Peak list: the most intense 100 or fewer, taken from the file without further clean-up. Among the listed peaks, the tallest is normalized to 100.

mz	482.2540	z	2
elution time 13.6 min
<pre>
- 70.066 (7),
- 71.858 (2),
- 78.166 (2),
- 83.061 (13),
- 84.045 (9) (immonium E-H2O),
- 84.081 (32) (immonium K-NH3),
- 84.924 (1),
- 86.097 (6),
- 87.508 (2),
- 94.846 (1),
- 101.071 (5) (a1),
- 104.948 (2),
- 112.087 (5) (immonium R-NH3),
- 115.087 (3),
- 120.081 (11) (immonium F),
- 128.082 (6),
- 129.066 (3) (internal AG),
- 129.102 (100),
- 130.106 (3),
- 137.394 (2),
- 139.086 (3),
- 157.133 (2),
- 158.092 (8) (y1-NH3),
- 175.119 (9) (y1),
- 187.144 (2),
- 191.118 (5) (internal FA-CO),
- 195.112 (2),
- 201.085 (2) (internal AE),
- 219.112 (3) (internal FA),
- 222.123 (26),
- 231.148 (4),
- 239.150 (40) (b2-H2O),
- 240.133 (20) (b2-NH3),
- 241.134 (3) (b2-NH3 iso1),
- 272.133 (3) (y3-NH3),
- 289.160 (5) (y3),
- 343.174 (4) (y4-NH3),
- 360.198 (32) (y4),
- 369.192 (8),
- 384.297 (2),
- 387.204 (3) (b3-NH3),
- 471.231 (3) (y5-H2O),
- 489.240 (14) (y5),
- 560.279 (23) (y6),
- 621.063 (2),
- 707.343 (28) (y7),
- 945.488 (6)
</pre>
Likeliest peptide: QKFAEAGGR
Est. probability: 0.99
Modified residues: none; Molecular formula: C41H66N14O13; Calculated mass: 962.4934 Da; Precursor error: +0.1 ppm; Bond coverage: 6 of 8; Source protein: Large ribosomal subunit protein bL31 (rpmE, Q66V72); Precursor neutral mass: 962.493 Da; Order taken from the database: Q1-K2

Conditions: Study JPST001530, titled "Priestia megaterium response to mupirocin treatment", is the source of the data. Organism: Priestia megaterium NBRC 15308 = ATCC 14581. Proteins were cut into peptides with trypsin. MS instrument: Q Exactive.